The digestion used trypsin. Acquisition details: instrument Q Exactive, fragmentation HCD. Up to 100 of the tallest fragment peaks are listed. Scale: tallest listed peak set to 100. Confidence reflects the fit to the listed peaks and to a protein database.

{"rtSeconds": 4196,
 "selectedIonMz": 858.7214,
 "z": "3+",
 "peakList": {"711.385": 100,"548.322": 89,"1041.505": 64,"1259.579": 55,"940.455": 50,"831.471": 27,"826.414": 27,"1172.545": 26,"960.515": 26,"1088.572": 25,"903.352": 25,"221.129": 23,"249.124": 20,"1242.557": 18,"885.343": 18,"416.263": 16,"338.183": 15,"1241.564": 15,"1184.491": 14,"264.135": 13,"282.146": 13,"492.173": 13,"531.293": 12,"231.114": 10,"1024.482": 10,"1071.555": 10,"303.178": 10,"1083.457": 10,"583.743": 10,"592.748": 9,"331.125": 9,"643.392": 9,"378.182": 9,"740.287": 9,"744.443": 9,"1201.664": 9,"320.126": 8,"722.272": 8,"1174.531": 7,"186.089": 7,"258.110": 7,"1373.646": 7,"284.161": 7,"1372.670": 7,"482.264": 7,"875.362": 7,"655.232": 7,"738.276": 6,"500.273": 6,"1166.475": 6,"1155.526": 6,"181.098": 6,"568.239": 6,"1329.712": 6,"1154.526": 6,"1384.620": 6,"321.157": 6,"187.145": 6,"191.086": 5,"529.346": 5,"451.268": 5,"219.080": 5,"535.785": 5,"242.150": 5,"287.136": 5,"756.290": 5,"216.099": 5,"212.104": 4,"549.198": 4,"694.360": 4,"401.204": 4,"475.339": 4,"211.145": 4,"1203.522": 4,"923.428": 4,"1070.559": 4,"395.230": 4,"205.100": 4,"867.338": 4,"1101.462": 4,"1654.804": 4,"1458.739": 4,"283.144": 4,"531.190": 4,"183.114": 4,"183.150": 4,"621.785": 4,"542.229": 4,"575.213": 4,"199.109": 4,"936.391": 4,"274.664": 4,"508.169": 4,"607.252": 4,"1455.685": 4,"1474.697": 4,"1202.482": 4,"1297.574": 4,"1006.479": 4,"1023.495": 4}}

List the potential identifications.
{"FTFGDGDYPTTISMTNDYPIYR": 0.99}

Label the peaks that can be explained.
[(338.183, "y2"), (451.268, "y3"), (548.322, "y4"), (274.664, "y4++"), (711.385, "y5"), (826.414, "y6"), (940.455, "y7"), (1041.505, "y8"), (1172.545, "y9"), (1259.579, "y10"), (1372.670, "y11"), (249.124, "b2"), (568.239, "b5"), (740.287, "b7"), (903.352, "b8"), (1101.462, "b10"), (321.157, "y2-NH3"), (531.293, "y4-NH3"), (694.360, "y5-NH3"), (923.428, "y7-NH3"), (1023.495, "y8-H2O"), (1024.482, "y8-NH3"), (1154.526, "y9-H2O"), (1155.526, "y9-NH3"), (1241.564, "y10-H2O"), (1242.557, "y10-NH3"), (621.785, "y10-NH3++"), (1455.685, "y12-H2O"), (231.114, "b2-H2O"), (378.182, "b3-H2O"), (607.252, "b6-H2O"), (722.272, "b7-H2O"), (885.343, "b8-H2O"), (1083.457, "b10-H2O"), (1184.491, "b11-H2O"), (1297.574, "b12-H2O"), (1384.620, "b13-H2O"), (221.129, "a2"), (875.362, "a8"), (181.098, "internal PT-H2O"), (183.150, "internal PI-CO"), (191.086, "internal SM-CO"), (199.109, "internal PT"), (205.100, "internal FG"), (211.145, "internal PI"), (216.099, "internal TN"), (219.080, "internal SM"), (320.126, "internal FGD"), (331.125, "internal TND"), (500.273, "internal PTTIS")]